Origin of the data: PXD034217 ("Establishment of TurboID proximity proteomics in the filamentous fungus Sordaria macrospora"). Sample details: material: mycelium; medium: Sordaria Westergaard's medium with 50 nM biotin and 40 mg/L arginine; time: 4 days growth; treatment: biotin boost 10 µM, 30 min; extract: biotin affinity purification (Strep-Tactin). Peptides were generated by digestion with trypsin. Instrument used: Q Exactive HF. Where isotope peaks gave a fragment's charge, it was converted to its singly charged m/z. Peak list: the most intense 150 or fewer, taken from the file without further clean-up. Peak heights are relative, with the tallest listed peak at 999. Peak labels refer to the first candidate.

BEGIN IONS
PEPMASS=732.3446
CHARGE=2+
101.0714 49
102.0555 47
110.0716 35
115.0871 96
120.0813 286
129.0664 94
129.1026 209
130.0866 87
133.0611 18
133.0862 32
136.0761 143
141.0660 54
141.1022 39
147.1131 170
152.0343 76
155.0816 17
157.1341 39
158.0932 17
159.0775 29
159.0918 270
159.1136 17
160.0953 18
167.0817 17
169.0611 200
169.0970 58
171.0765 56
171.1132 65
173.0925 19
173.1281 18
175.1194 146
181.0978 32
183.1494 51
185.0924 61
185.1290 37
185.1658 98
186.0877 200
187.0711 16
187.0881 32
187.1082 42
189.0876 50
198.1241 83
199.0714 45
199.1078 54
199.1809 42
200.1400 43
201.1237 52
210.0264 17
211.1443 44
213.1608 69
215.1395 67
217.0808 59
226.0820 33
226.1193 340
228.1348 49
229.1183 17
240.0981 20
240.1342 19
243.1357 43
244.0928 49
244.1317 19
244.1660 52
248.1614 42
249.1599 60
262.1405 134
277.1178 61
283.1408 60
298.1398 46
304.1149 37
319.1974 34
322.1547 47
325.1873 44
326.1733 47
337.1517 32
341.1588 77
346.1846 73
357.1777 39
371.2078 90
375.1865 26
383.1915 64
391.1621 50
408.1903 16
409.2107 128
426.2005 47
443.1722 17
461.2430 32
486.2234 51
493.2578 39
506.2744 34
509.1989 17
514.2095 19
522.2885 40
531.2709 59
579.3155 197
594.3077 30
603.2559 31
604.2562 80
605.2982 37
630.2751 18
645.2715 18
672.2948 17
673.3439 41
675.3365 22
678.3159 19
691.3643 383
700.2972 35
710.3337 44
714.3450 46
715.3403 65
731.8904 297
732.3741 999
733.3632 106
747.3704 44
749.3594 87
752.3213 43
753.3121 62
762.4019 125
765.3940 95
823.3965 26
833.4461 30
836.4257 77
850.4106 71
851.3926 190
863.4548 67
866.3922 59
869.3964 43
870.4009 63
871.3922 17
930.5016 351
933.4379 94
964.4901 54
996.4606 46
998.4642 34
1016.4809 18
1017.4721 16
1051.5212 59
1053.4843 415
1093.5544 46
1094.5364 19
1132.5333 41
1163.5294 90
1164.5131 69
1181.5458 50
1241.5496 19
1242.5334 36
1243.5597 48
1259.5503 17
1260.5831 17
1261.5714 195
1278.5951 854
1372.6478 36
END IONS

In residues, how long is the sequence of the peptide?
13 amino acid residues.

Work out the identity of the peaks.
{"147.1131": "y1", "262.1405": "y2", "409.2107": "y3", "522.2885": "y4", "579.3155": "y5", "765.3940": "y6", "836.4257": "y7", "996.4606": "y8", "1053.4843": "y9", "1181.5458": "y10", "1278.5951": "y11", "186.0877": "b2", "283.1408": "b3", "129.1026": "y1-H2O", "130.0866": "y1-NH3", "244.1317": "y2-H2O", "1163.5294": "y10-H2O", "1164.5131": "y10-NH3", "1260.5831": "y11-H2O", "1261.5714": "y11-NH3", "169.0611": "b2-NH3", "158.0932": "a2", "443.1722": "int PQGC[Carbamidomethyl]", "514.2095": "int PQGC[Carbamidomethyl]A", "101.0714": "imm(Q)", "120.0813": "imm(F)", "159.0918": "imm(W)", "160.0953": "imm(W) isotope"}

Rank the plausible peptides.
GQPQGC[Carbamidomethyl]AWGLFDK (prob. 90%)

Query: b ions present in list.
b2 and b3.

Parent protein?
Cyclase (SMACR_03917, A0A8S9A343), residues 18 to 30.

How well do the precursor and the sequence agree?
Referenced to the computed m/z of 732.3404, the error is +5.7 ppm.